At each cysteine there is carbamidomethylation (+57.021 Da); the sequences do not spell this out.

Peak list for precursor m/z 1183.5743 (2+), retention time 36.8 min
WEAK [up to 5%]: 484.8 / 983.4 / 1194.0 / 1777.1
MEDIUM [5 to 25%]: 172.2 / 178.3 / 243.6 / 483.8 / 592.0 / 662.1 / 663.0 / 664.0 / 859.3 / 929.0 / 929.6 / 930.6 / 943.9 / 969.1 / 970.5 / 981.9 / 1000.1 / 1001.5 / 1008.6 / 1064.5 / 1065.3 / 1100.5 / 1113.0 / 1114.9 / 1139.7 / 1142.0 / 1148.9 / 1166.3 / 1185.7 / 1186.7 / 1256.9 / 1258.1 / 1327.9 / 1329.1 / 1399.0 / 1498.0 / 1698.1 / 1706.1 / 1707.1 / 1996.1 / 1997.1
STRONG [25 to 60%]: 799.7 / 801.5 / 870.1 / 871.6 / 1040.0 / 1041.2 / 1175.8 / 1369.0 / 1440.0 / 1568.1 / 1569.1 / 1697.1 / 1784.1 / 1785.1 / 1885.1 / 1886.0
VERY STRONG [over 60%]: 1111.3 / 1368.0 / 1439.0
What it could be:
* APAIETSEEAWAAAVAHANSVDR (0.99)
Formula: C101H156N30O36 | Precursor mass error: +1.8 ppm | Matched intensity: 50% | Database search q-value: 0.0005 | Precursor neutral mass: 2365.134 Da | Residues the ladder does not order: A1-A3, I4-E5, A16-H17, N19-R23
Peak identities: 799.7 [b8] | 981.9 [b10-18] | 1040.0 [y10] | 1064.5 [y20(2+)] | 1185.7 [b11] | 1186.7 [b11+i] | 1256.9 [b12] | 1258.1 [b12+i] | 1327.9 [b13] | 1329.1 [b13+i] | 1368.0 [y13] | 1369.0 [y13+i] | 1399.0 [b14] | 1439.0 [y14] | 1440.0 [y14+i] | 1498.0 [b15] | 1568.1 [y15] | 1697.1 [y16] | 1698.1 [y16+i] | 1706.1 [b17] | 1707.1 [b17+i] | 1777.1 [b18] | 1784.1 [y17] | 1785.1 [y17+i] | 1885.1 [y18] | 1886.0 [y18+i] | 1996.1 [y19-18]

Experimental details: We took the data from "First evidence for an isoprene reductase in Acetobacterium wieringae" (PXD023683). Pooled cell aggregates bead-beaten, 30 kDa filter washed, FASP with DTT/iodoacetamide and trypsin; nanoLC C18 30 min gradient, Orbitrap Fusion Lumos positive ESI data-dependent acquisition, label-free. The sample: organism: enrichment culture (Acetobacterium wieringae and Comamonas sp.); material: cells; medium: H2/bicarbonate minimal medium; treatment: isoprene; time: 10 days. Cleaved with trypsin. Instrument: Orbitrap Fusion Lumos; fragmentation: HCD. MS2 resolution: low (0.5 m/z tolerance).